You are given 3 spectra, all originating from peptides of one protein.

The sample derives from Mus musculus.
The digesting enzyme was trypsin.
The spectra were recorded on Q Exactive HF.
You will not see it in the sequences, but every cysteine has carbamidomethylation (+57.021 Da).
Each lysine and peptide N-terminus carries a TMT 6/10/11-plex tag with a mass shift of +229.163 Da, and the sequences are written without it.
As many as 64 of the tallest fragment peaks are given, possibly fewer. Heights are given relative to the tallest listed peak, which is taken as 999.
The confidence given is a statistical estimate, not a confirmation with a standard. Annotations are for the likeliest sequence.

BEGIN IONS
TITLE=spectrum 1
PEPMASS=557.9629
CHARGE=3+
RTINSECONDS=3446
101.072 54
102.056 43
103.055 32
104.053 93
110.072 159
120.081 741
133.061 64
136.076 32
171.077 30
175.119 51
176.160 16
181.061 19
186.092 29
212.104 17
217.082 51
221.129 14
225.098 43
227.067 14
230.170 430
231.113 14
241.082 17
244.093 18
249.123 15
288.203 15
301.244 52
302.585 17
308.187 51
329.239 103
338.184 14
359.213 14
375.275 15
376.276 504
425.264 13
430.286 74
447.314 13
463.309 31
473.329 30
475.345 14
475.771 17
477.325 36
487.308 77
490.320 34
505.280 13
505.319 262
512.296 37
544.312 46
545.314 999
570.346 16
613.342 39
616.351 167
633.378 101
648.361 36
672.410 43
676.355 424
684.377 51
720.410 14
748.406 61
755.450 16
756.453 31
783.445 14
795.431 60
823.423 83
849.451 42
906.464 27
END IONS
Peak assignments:
376.276: y(1)
505.319: y(2)
633.378: y(3)
748.406: y(4)
849.451: y(5)
329.239: b(1)
430.286: b(2)
545.314: b(3)
676.355: b(4)
823.423: b(5)
487.308: y(2)-H2O
616.351: y(3)-NH3
308.187: y(3)-H2O²⁺
906.464: b(6)-H2O
301.244: a(1)
648.361: a(4)
795.431: a(5)
217.082: internal TD
221.129: internal FT-CO
231.113: internal FT-H2O
244.093: internal DQ
249.123: internal FT
101.072: imm Q
102.056: imm E
104.053: imm M
120.081: imm F
230.170: cleaved tag
Suggested sequence: VTDMFTDQEK 0.99

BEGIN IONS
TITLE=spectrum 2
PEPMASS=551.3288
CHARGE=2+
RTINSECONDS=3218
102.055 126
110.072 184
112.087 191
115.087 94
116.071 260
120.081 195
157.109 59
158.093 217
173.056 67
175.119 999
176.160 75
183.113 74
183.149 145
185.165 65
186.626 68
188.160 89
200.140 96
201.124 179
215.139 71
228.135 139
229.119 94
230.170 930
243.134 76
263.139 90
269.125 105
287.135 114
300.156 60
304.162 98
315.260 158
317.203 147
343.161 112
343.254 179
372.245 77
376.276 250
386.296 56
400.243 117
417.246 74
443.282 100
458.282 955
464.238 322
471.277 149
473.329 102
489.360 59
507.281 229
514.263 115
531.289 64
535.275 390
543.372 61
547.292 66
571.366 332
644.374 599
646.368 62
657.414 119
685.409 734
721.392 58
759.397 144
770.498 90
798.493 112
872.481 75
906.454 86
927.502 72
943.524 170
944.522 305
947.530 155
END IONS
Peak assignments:
175.119: y(1)
304.162: y(2)
417.246: y(3)
531.289: y(4)
644.374: y(5)
759.397: y(6)
343.254: b(1)
458.282: b(2)
571.366: b(3)
685.409: b(4)
798.493: b(5)
157.109: y(1)-H2O
158.093: y(1)-NH3
287.135: y(2)-NH3
514.263: y(4)-NH3
315.260: a(1)
543.372: a(3)
657.414: a(4)
770.498: a(5)
200.140: internal IN-CO
201.124: internal DI-CO
215.139: internal LE-CO
228.135: internal IN
229.119: internal DI
243.134: internal LE
343.161: internal DIN
102.055: imm E
112.087: imm R-NH3
230.170: cleaved tag
Suggested sequence: LDINLER 0.99

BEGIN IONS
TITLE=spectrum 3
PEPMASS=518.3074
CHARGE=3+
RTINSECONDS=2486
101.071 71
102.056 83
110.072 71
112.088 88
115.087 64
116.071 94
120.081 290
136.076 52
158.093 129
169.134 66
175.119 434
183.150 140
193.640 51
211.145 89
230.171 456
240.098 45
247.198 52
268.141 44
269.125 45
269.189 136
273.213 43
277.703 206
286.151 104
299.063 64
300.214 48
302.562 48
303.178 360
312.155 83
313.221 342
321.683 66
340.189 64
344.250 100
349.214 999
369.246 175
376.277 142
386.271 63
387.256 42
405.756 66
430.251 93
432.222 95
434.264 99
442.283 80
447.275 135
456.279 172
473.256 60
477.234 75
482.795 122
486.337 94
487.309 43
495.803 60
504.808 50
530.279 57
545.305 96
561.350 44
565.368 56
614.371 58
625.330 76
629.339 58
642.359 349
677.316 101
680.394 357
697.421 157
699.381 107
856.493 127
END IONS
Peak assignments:
175.119: y(1)
303.178: y(2)
432.222: y(3)
545.305: y(4)
642.359: y(5)
321.683: y(5)²⁺
856.493: y(7)
386.271: b(1)
193.640: b(1)²⁺
697.421: b(4)
349.214: b(4)²⁺
405.756: b(5)²⁺
456.279: b(6)²⁺
504.808: b(7)²⁺
561.350: b(8)²⁺
158.093: y(1)-NH3
286.151: y(2)-NH3
625.330: y(5)-NH3
565.368: b(3)-NH3
680.394: b(4)-NH3
447.275: b(6)-H2O²⁺
495.803: b(7)-H2O²⁺
183.150: internal PL-CO
211.145: internal PL
312.155: internal PVD
340.189: internal PLE
101.071: imm Q
102.056: imm E
112.088: imm R-NH3
230.171: cleaved tag
Suggested sequence: RPVDITPLEQR 0.99

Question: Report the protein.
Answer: Coiled-coil domain-containing protein 90B, mitochondrial (Ccdc90b, Q8C3X2).

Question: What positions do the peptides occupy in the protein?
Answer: RPVDITPLEQR (47-57), LDINLER (168-174), VTDMFTDQEK (177-186).

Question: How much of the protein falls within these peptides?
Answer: The sequence coverage is 28 of 256 residues, equal to 11%.